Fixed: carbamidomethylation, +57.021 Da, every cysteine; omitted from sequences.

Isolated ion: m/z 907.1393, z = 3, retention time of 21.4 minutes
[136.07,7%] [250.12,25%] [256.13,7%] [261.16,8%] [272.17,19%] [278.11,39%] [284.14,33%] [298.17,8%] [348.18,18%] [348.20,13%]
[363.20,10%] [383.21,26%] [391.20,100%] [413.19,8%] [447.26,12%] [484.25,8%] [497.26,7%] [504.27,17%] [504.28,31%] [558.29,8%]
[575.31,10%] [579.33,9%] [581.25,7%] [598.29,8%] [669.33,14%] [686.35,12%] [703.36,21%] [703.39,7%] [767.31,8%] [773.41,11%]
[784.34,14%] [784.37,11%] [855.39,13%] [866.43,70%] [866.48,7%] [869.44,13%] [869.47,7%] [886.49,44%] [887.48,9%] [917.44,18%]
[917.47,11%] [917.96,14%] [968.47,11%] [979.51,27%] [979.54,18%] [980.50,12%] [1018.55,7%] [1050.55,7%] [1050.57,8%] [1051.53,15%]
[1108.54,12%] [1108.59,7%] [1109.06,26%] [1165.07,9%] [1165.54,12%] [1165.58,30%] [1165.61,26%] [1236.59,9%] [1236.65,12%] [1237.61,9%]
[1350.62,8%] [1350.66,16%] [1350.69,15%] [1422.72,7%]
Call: NYILPWVPVTDANADALYQQVSGGK
ID confidence: 99%
Modified residues: none
Precursor mass error: +11.3 ppm
Share of listed intensity explained: 57%
Cleavages seen: 14 of 24
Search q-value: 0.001
Precursor neutral mass: 2718.396 Da
Order not fixed by the main ion series: N1-Y2, P5-V7, P8-A12, N13-A14, G23-K25
Fragment annotation: 136.07 Imm-Y | 250.12 a2 | 261.16 y3 | 278.11 b2 | 298.17 internal PVT | 348.18 y4 | 363.20 a3 | 383.21 internal PWV | 391.20 b3 | 447.26 y5 | 504.28 b4 | 558.29 y6-NH3 | 575.31 y6 | 686.35 y7-NH3 | 703.36 y7 | 866.43 y8 | 869.47 b7-NH3 | 886.49 b7 | 917.44 y18++ | 979.51 y9 | 1050.57 y10 | 1051.53 y20-NH3++ | 1108.54 y21++ | 1165.07 y22++ | 1165.58 y11 | 1350.66 y13

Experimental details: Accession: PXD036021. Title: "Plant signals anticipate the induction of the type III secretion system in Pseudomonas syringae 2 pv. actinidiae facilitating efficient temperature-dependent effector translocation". Sample from Pseudomonas syringae. Culture supernatants concentrated (3 kDa), acetone precipitated, solubilized in urea/thiourea/CHAPS, trypsin digested; micro-LC C18, TripleTOF 5600+, DDA and DIA (SWATH) label-free. The sample: material: culture supernatant (secretome); medium: hrp-inducing minimal medium (HIM). The sample was digested using trypsin. Instrument | TripleTOF 5600.